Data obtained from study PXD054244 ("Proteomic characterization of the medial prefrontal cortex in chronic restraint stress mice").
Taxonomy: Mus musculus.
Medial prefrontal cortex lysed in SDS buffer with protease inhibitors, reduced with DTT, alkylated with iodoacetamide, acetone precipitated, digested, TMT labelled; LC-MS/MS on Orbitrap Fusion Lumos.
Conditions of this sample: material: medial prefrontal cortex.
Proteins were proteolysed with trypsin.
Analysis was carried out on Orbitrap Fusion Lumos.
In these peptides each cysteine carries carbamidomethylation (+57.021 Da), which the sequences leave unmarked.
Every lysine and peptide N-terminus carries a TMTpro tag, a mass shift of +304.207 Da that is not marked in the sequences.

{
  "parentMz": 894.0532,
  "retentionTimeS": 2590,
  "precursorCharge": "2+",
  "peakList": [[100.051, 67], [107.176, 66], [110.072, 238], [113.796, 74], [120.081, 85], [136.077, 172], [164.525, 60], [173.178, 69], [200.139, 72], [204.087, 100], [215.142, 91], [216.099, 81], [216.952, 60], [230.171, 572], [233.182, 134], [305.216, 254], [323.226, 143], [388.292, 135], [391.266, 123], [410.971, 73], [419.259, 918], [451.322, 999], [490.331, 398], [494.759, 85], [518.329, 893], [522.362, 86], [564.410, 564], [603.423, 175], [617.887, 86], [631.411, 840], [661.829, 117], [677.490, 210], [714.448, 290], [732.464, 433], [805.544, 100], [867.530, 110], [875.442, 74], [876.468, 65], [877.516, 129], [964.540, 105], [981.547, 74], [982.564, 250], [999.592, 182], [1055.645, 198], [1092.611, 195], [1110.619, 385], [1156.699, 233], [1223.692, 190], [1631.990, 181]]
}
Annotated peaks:
136.08,imm. Y
215.14,int. IT
216.10,int. SQ
305.22,whole tag
391.27,a1
419.26,b1
451.32,y1
490.33,a2
518.33,b2
564.41,y2
603.42,a3
631.41,b3
677.49,y3
714.45,b4-H2O
732.46,b4
805.54,y4
877.52,b5-H2O
964.54,b6-H2O
982.56,b6
1055.65,y6
1092.61,b7-H2O
1110.62,b7
1156.70,y7
1223.69,b8
Candidate: NVITYSQIIK
Confidence: 0.99
Alternative assignments: none close
Mods: only the fixed ones | Precursor mass error: +3.8 ppm | Intensity explained: 73% | Protein: Rab proteins geranylgeranyltransferase component A 1 (Chm, Q9QXG2) | Taxon: Mus musculus | Measured neutral mass: 1786.092 Da | Order not shown by the fragments: Y5-S6